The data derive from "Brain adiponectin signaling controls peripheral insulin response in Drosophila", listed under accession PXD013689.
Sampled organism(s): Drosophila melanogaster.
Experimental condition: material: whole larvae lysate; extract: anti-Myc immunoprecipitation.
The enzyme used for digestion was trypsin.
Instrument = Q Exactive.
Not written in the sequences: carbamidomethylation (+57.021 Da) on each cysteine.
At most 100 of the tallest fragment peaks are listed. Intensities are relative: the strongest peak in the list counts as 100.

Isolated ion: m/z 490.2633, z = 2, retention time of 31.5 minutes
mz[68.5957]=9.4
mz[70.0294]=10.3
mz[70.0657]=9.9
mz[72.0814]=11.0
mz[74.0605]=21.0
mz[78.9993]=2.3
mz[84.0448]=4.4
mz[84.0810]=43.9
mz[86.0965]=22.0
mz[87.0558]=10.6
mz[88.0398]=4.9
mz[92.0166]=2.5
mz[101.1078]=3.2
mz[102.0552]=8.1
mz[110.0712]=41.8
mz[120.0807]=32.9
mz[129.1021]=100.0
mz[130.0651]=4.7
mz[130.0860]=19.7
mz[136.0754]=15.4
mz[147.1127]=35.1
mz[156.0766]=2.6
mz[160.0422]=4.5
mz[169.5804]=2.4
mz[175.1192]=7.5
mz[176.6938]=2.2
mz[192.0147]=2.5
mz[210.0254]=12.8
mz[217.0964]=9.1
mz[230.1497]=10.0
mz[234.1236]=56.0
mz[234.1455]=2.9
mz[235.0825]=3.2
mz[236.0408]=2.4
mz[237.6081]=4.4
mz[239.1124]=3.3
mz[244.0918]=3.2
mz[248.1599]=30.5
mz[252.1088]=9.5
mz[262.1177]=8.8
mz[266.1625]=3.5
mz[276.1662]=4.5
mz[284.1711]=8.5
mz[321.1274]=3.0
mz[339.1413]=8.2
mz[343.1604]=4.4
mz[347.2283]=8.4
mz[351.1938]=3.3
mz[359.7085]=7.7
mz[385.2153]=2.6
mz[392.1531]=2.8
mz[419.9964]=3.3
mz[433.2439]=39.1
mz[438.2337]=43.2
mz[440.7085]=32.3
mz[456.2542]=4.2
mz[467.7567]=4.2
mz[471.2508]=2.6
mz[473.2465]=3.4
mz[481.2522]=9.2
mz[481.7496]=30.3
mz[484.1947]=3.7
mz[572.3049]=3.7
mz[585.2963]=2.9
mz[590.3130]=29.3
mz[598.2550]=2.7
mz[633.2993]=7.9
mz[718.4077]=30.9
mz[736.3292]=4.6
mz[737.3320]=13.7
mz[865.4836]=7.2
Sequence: NFKNEVTK
Chance of being right: 99%
Modifications: none | Monoisotopic mass: 978.5134 Da | Explained intensity: 62% | Bonds covered: 6 of 7 | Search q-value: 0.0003 | Order not fixed by the main ion series: N4-E5
Annotated peaks: y1-H2O 129.10, a2 234.12, imm. K-NH3 84.08, y7^2 433.24, y1 147.11, imm. F 120.08, y6 718.41, y2 248.16, parent-NH3^2 481.75, y5 590.31, imm. T 74.06, y1-NH3 130.09, imm. V 72.08, a1 87.06, y2-H2O 230.15, b2 262.12, y3 347.23, imm. E 102.06, b5 633.30, y6^2 359.71, y7 865.48, imm. E-H2O 84.04, int NEV 343.16, y5-H2O 572.30, y6-NH3^2 351.19, int NE 244.09, imm. K 101.11